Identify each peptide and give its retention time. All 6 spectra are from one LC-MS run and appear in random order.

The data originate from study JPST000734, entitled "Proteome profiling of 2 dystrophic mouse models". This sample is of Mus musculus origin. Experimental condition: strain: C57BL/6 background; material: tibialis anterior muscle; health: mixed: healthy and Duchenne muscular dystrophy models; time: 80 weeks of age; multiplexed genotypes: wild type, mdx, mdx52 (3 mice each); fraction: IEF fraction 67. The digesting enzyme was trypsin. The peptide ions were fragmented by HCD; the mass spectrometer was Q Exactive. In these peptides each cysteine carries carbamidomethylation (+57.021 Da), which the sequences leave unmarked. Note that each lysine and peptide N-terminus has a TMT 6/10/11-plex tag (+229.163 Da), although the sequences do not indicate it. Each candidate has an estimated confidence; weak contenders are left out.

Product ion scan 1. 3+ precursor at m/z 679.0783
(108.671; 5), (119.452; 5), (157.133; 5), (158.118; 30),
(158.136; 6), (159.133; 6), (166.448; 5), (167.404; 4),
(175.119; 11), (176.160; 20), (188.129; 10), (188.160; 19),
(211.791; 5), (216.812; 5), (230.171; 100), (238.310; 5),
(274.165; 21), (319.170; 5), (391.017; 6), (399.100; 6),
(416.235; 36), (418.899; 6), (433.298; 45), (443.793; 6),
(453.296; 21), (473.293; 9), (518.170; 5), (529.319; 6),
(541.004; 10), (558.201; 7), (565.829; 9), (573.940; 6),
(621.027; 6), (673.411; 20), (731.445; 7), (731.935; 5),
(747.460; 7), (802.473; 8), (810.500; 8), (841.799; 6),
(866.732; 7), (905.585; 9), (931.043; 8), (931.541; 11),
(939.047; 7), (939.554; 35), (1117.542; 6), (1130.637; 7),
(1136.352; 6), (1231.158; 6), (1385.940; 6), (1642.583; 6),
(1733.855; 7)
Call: ADIKEDKDGK
Assignment confidence: 95%
Labelled peaks:
230.17,cleaved tag
416.24,b2
433.30,y2
443.79,b4^2+
453.30,y4^2+
529.32,b3
565.83,b6^2+
810.50,y8^2+
905.59,y4
Eluted at 23.9 min

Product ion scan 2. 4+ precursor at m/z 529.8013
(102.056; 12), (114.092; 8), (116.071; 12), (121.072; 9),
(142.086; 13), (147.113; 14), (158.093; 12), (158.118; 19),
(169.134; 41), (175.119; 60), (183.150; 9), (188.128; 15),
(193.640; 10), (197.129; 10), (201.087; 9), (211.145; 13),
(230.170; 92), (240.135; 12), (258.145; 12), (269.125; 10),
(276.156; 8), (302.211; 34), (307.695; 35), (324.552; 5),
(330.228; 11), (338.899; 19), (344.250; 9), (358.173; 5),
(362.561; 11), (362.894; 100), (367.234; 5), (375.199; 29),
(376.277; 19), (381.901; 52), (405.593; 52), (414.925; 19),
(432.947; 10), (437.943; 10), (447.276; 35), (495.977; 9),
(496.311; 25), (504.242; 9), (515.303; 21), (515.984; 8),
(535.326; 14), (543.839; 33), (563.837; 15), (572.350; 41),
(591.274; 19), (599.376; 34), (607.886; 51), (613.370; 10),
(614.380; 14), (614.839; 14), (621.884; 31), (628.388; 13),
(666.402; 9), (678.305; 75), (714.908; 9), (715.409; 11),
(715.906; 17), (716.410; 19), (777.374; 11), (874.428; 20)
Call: RLDKDGVPVSSEAER
Assignment confidence: 99%
Labelled peaks:
102.06,Imm-E
158.09,y1-17
169.13,internal-VP-28
175.12,y1
193.64,b1^2+
197.13,internal-VP
201.09,internal-EA
230.17,cleaved tag
307.70,b3^2+
324.55,b4^3+
358.17,y3-17
362.89,b5^3+
375.20,y3
381.90,b6^3+
414.93,b7^3+
447.28,b8^3+
504.24,y4
535.33,b5-17^2+
543.84,b5^2+
563.84,b6-17^2+
572.35,b6^2+
591.27,y5
613.37,b7-17^2+
614.38,b3
621.88,b7^2+
678.31,y6
777.37,y7
874.43,y8
Eluted at 24.9 min

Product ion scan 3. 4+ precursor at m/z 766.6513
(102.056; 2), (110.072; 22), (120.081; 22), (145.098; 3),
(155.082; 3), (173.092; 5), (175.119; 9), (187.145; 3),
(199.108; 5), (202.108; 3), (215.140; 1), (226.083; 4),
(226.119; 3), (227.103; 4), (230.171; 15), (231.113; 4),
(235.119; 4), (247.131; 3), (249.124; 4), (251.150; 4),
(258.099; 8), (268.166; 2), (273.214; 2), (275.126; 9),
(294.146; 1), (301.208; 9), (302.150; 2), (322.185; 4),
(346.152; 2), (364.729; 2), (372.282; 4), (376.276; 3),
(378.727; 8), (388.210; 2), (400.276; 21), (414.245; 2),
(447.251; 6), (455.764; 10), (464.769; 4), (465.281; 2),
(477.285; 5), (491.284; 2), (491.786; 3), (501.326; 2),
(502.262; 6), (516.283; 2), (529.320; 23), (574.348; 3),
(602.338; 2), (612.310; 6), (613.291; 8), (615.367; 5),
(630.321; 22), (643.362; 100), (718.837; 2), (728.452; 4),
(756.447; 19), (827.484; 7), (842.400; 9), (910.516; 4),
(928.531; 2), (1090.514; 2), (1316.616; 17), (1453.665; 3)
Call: AVENLATAFTILHHPEFTPDQPTER
Assignment confidence: 99%
Labelled peaks:
102.06,Imm-E
110.07,Imm-H
120.08,Imm-F
145.10,internal-AT-28
155.08,internal-AT-18
173.09,internal-AT
175.12,y1
187.15,internal-TI-28
199.11,internal-TP
215.14,internal-TI
226.12,internal-QP
227.10,internal-PE
230.17,cleaved tag
231.11,internal-FT-18
235.12,internal-HP
247.13,internal-HH-28
249.12,internal-FT
251.15,internal-LH
273.21,a1
275.13,internal-HH
301.21,b1
372.28,a2
388.21,internal-LHH
400.28,b2
465.28,internal-TILH
501.33,a3
502.26,y4
529.32,b3
612.31,y5-18
613.29,y5-17
615.37,a4
630.32,y5
643.36,b4
728.45,a5
756.45,b5
827.48,b6
842.40,y7
910.52,b7-18
928.53,b7
1090.51,y9
1316.62,y11
1453.67,y12
Eluted at 52.4 min

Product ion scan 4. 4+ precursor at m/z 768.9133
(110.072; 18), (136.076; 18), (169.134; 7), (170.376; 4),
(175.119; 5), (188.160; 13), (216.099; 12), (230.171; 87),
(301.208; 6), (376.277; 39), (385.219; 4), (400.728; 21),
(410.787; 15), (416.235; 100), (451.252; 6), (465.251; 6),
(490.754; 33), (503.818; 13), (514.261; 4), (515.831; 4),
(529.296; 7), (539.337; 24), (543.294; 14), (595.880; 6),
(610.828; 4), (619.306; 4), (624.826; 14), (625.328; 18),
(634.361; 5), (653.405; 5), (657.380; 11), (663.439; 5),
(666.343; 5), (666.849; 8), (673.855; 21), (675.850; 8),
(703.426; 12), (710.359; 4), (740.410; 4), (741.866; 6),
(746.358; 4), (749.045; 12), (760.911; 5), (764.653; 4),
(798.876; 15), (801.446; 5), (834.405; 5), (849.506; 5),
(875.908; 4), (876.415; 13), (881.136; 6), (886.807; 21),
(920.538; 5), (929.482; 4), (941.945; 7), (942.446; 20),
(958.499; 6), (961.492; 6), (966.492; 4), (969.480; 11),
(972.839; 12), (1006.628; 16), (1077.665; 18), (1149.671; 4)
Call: ADLRDEGVYTCSATNLAGESKK
Assignment confidence: 99%
Labelled peaks:
136.08,Imm-Y
216.10,internal-TN
230.17,cleaved tag
301.21,b1
376.28,y1
385.22,internal-DLR
400.73,b5^2+
410.79,y3^2+
416.24,b2
465.25,b6^2+
503.82,y5^2+
514.26,internal-LRDE
539.34,y6^2+
543.29,b8^2+
595.88,y7^2+
624.83,b9^2+
625.33,b9^2+ iso1
666.34,b10-18^2+
666.85,b10-18^2+ iso1
703.43,y9^2+
746.36,b11-18^2+
764.65,precursor-17^4+
798.88,b12^2+
834.41,b13^2+
876.42,b14-17^2+
929.48,b6
941.95,b15^2+
969.48,b7-17
1006.63,y5
1077.67,y6
Eluted at 37.7 min

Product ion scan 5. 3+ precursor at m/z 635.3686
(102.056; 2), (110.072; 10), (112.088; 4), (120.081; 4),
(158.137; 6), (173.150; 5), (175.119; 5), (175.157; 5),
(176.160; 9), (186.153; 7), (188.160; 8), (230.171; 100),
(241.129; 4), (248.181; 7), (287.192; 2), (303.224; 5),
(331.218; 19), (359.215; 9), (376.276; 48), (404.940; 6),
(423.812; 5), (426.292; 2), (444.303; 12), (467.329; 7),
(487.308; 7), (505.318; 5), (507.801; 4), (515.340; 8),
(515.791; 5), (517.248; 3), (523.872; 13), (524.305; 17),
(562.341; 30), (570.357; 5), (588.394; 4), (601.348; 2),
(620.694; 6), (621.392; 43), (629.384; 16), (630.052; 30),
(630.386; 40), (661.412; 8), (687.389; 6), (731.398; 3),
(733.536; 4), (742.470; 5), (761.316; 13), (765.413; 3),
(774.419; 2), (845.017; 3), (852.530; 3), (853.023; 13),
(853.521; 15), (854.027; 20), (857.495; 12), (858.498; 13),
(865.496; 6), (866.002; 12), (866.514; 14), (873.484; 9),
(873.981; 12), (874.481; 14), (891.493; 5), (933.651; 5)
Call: TLANLDRETVGEK
Assignment confidence: 99%
Labelled peaks:
102.06,Imm-E
112.09,Imm-R-17
230.17,cleaved tag
303.22,a1
331.22,b1
376.28,y1
426.29,b2-18
444.30,b2
487.31,y2-18
505.32,y2
515.34,b3
515.79,y7-17^2+
524.31,y7^2+
562.34,y3
629.38,b4
661.41,y4
742.47,b5
857.50,b6
873.48,y6-18
874.48,y6-17
891.49,y6
Eluted at 35.1 min

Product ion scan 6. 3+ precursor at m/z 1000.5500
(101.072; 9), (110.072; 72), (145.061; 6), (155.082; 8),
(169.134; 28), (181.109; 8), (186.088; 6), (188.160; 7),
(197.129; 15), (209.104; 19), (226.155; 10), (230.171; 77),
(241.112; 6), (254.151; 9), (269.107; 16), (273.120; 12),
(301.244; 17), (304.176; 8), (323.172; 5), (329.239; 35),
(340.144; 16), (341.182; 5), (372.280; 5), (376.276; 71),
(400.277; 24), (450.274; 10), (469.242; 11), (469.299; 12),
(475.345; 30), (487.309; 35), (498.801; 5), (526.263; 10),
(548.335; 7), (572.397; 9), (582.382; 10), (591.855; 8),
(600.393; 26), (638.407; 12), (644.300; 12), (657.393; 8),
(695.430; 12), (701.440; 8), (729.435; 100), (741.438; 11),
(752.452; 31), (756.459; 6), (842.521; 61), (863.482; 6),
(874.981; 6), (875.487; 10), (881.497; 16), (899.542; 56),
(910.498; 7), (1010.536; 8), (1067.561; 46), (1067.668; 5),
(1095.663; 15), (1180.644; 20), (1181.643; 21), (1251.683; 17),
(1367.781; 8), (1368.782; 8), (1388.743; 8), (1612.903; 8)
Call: VASIEIGPVSGQIMHAIGEEGGYVK
Assignment confidence: 99%
Labelled peaks:
101.07,Imm-Q
110.07,Imm-H
145.06,internal-SG
155.08,internal-GP
169.13,internal-PV-28
181.11,internal-HA-28
186.09,internal-GQ
197.13,internal-PV
209.10,internal-HA
230.17,cleaved tag
241.11,internal-MH-28
254.15,internal-GPV
269.11,internal-MH
273.12,internal-SGQ
301.24,a1
329.24,b1
340.14,internal-MHA
341.18,internal-GPVS
372.28,a2
376.28,y1
400.28,b2
469.24,internal-PVSGQ
469.30,b3-18
475.35,y2
487.31,b3
572.40,a4
582.38,b4-18
600.39,b4
638.41,y3
695.43,y4
701.44,a5
729.44,b5
752.45,y5
842.52,b6
863.48,y6-18
874.98,b15^2+
875.49,b15^2+ iso1
881.50,y6
899.54,b7
910.50,b16^2+
1010.54,y7
1067.56,y8
1067.67,a9
1095.66,b9
1180.64,y9
1181.64,y9 iso1
1251.68,y10
1367.78,b12
1368.78,b12 iso1
1388.74,y11
Eluted at 56.0 min